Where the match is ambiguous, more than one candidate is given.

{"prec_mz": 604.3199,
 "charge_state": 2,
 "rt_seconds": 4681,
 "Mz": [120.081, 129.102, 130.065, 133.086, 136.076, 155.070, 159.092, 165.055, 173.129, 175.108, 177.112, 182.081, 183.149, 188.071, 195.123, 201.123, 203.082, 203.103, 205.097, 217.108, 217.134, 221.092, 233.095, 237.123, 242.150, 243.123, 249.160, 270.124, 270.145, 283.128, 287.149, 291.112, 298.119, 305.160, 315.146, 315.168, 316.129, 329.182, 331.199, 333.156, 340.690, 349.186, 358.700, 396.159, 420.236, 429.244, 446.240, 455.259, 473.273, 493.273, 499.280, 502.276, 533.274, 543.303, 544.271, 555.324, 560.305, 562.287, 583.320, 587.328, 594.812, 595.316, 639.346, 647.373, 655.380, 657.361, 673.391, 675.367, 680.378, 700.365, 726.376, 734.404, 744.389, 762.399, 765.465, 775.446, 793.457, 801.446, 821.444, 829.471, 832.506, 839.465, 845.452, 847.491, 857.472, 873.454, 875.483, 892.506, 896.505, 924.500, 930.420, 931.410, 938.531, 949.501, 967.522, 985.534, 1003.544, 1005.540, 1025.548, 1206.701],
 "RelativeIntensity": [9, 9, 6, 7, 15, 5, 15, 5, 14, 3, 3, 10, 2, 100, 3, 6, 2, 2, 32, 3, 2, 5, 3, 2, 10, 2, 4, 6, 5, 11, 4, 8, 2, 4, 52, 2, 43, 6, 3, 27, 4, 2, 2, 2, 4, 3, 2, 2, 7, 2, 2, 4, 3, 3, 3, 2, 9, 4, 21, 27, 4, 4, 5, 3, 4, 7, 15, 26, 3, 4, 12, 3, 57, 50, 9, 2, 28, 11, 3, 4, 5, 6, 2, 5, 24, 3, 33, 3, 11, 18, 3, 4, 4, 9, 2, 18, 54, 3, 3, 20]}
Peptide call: TTKGSSISIQW (0.99)
Modifications: none
Monoisotopic mass: 1206.6245 Da
Precursor mass error: +0.7 ppm
Matched intensity: 50%
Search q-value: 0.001
From protein: Mediator of RNA polymerase II transcription subunit 14 (MED14, O60244)
Protein's organism: Homo sapiens
Order taken from the database: G4-S6
Peak labels:
159.092,imm W
173.129,int(SI-CO)
175.108,a2
201.123,int(SI)
203.103,b2
205.097,y1
242.150,int(IQ)
315.146,y2-H2O
316.129,y2-NH3
329.182,b7-H2O++
331.199,b3
333.156,y2
429.244,b9-H2O++
446.240,y3
493.273,b10-H2O++
502.276,b10++
533.274,y4
544.271,b6-H2O
562.287,b6
595.316,p-H2O++
647.373,a7
657.361,b7-H2O
675.367,b7
734.404,a8
744.389,b8-H2O
762.399,b8
847.491,a9
857.472,b9-H2O
875.483,b9
985.534,b10-H2O
1003.544,b10
1005.540,y9

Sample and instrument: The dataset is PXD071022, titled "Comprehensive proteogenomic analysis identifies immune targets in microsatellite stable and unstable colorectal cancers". The analysed material came from Homo sapiens. Sample details: material: primary tumor tissue (colon); clinical group: colorectal adenocarcinoma; extract: HLA class I peptides (W6/32 immunoprecipitation). These peptides were analyzed without prior protease digestion. Acquisition was done on Orbitrap Ascend.